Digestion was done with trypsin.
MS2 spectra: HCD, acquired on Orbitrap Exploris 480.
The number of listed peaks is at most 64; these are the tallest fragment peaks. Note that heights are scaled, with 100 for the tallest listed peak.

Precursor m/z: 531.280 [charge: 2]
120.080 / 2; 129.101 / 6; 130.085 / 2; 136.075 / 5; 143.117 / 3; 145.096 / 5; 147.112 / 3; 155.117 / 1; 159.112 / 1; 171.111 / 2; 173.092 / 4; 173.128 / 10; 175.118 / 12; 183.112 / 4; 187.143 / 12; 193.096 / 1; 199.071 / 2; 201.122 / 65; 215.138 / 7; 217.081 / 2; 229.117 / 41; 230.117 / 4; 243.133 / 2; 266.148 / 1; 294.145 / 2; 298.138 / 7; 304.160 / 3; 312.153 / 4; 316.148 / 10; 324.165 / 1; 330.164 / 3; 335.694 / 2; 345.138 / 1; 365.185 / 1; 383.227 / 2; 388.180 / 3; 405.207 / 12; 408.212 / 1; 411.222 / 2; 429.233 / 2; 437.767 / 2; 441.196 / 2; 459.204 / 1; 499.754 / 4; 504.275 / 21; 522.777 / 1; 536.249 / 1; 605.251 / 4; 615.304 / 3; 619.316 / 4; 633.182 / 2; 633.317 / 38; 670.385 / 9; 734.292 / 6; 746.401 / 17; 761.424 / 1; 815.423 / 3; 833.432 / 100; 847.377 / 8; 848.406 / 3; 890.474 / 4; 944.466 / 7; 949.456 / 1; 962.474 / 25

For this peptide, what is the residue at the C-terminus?
R = arginine.

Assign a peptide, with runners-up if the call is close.
VESLEVTER (confidence 0.99)

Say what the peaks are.
- y1, 175.118
- y2, 304.160
- y3, 405.207
- y4, 504.275
- y5, 633.317
- y6, 746.401
- y7, 833.432
- y8, 962.474
- b2, 229.117
- b3, 316.148
- b4, 429.233
- y3-NH3, 388.180
- y5-H2O, 615.304
- y7-H2O, 815.423
- y7-H2O++, 408.212
- y8-H2O, 944.466
- b3-H2O, 298.138
- b4-H2O, 411.222
- a2, 201.122
- internal ES-H2O, 199.071
- internal LE-CO, 215.138
- internal ES, 217.081
- internal LE, 243.133
- internal ESL-H2O, 312.153
- internal ESL, 330.164
- internal ESLE, 459.204

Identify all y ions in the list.
y1, y2, y3, y4, y5, y6, y7 and y8.

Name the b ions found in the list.
b2, b3 and b4.